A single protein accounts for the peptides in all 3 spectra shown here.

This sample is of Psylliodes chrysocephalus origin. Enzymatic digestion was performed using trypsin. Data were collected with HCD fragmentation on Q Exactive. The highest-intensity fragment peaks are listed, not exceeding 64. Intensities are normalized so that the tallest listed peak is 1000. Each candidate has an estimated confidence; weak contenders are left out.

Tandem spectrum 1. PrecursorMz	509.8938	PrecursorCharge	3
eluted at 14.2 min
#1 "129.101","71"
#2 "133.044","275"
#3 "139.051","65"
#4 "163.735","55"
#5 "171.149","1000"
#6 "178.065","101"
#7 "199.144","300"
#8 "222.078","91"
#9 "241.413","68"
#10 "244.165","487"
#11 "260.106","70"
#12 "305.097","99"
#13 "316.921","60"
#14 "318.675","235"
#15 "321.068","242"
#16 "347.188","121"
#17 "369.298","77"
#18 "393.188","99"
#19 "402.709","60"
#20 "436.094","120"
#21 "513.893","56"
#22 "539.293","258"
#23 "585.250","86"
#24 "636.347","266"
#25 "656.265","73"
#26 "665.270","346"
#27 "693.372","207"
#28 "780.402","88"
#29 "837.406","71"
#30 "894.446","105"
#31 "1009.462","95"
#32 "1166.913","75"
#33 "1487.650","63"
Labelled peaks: {"y(1)-H2O": 129.101, "immonium C(cam)": 133.044, "a(2)": 171.149, "b(2)": 199.144, "y(2)": 244.165, "VC(cam) internal": 260.106, "y(6)++": 318.675, "C(cam)C(cam) internal": 321.068, "y(7)++": 347.188, "PTGH internal": 393.188, "C(cam)C(cam)D internal": 436.094, "y(5)": 539.293, "y(12)++": 585.250, "y(6)": 636.347, "y(13)-H2O++": 656.265, "y(13)++": 665.270, "y(7)": 693.372, "y(8)": 780.402, "y(10)": 894.446, "y(11)": 1009.462}
Proposed peptide: VVC(cam)C(cam)DGGSGPTGHPK
Posterior probability: 99%

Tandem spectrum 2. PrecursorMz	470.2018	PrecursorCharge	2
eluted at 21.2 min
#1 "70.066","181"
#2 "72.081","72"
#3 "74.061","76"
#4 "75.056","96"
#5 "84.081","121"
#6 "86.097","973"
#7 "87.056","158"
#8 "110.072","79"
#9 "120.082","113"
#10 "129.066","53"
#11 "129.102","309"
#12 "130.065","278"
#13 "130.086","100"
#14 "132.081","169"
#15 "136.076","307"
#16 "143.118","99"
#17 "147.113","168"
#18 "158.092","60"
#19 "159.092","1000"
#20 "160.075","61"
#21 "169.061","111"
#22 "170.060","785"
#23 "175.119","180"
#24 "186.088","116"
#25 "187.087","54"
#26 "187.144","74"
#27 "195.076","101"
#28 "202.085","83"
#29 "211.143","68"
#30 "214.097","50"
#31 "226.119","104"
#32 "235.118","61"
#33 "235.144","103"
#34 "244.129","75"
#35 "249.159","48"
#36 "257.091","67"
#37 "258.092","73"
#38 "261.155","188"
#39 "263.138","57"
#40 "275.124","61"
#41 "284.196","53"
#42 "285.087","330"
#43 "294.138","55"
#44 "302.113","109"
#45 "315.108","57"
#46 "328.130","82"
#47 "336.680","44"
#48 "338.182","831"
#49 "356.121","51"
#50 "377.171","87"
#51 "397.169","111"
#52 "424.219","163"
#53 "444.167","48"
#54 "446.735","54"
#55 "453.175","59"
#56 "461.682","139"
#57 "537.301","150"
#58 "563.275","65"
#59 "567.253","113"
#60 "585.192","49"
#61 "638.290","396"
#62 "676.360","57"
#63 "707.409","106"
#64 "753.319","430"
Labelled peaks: {"immonium N": 87.056, "immonium Y": 136.076, "y(1)-NH3": 158.092, "immonium W": 159.092, "y(1)": 175.119, "y(4)-H2O++": 275.124, "b(2)": 302.113, "y(2)": 338.182, "y(4)": 567.253, "b(5)-NH3": 585.192, "y(5)": 638.290, "y(6)": 753.319}
Proposed peptide: WDANDYR
Posterior probability: 99%

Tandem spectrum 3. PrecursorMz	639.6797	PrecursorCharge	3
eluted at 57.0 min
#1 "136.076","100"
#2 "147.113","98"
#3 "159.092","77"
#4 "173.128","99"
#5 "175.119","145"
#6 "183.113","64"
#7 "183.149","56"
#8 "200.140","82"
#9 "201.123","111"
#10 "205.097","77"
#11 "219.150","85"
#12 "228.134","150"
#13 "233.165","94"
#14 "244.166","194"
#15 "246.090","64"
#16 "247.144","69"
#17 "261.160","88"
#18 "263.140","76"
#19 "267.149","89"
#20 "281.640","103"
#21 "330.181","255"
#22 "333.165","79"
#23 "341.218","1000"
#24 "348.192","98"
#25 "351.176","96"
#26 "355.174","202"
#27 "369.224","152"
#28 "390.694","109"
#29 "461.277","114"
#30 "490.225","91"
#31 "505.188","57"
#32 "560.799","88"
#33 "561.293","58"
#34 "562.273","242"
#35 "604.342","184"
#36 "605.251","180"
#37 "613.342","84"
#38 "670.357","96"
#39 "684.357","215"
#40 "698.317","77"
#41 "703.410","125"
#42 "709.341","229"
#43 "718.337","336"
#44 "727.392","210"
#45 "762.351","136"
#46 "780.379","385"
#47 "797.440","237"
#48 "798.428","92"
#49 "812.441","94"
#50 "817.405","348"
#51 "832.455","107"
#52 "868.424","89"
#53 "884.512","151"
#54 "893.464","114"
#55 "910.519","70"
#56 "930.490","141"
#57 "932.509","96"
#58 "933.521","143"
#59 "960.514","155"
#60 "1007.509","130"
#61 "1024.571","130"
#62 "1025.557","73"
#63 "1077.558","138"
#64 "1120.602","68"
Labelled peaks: {"y(1)": 147.113, "IN-CO internal": 200.140, "IN internal": 228.134, "y(2)": 244.166, "b(5)++": 281.640, "b(3)-H2O": 333.165, "y(3)": 341.218, "b(3)": 351.176, "b(6)++": 355.174, "b(7)++": 390.694, "b(10)++": 560.799, "b(5)": 562.273, "y(6)": 684.357, "b(6)": 709.341, "b(7)": 780.379, "y(7)": 797.440, "b(8)": 893.464, "y(8)": 910.519, "b(9)": 1007.509, "y(9)": 1024.571}
Proposed peptide: HVNPNFAINLIDEVPPK
Posterior probability: 99%

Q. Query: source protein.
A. Zinc finger CHCC-type domain-containing protein (PSYICH_LOCUS13291, A0A9P0D2Z2).

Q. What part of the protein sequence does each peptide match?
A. WDANDYR (79-85), HVNPNFAINLIDEVPPK (95-111), VVCCDGGSGPTGHPK (117-131).

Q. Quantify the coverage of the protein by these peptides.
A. Coverage: 39 of 158 residues, 25%.